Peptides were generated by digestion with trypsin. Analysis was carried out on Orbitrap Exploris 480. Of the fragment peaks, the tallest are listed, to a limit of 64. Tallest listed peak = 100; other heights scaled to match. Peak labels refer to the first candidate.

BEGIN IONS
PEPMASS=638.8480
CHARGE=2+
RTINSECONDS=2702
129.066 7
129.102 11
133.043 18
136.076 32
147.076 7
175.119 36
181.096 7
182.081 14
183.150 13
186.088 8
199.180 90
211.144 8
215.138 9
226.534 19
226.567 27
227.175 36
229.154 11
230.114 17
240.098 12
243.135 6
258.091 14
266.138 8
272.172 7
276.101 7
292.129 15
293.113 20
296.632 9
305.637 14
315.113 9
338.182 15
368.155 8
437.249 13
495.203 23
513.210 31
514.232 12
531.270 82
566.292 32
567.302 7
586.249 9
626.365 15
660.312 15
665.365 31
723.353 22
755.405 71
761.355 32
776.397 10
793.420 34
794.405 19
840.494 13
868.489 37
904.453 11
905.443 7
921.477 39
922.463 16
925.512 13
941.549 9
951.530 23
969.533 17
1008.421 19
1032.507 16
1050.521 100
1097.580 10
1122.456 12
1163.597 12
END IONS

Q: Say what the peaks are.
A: 175.119 y1+ +R | 338.182 y2+ +Y | 437.249 y3+ +V | 566.292 y4+ +E | 665.365 y5+ +V | 793.420 y6+ +Q | 921.477 y7+ +Q | 1050.521 y8+ +E | 1163.597 y9+ +I | 227.175 b2+ +II | 776.397 y6-NH3+ | 904.453 y7-NH3+ | 1032.507 y8-H2O+ | 199.180 a2+ | 136.076 imm(Y)

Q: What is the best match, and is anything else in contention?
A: IIEQQVEVYR [0.99]

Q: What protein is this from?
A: Isoleucine--tRNA ligase (ileS, A0ABX5QSI5), residues 632 to 641.

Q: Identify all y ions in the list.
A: y1, y2, y3, y4, y5, y6, y7, y8 and y9.

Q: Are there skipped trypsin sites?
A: None.

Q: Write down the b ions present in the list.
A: b2.